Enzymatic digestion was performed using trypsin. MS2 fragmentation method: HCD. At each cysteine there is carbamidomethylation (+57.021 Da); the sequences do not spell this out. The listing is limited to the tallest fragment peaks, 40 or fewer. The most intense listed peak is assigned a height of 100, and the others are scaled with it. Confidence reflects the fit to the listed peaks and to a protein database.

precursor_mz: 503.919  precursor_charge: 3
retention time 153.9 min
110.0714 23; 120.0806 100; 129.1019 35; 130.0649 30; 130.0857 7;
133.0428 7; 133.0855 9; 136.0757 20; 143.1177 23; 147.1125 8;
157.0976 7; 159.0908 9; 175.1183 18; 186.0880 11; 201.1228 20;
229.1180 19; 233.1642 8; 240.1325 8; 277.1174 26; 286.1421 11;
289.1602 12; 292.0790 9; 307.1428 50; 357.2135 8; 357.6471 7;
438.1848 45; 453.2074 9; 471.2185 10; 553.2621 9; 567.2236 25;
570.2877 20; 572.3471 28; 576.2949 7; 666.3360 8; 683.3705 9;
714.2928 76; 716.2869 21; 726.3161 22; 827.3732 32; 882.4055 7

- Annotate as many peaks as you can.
  147.1125 -> y(1), 307.1428 -> y(2), 438.1848 -> y(3), 567.2236 -> y(4), 714.2928 -> y(5), 357.6471 -> y(5)^2, 827.3732 -> y(6), 229.1180 -> b(2), 286.1421 -> b(3), 570.2877 -> b(6), 683.3705 -> b(7), 129.1019 -> y(1)-H2O, 130.0857 -> y(1)-NH3, 553.2621 -> b(6)-NH3, 201.1228 -> a(2), 157.0976 -> internal GV, 186.0880 -> internal GQ, 277.1174 -> internal FE, 292.0790 -> internal MC, 120.0806 -> imm(F), 133.0428 -> imm(C(cam))

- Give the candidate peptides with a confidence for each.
  VEGVGQLLFEMCK, 0.99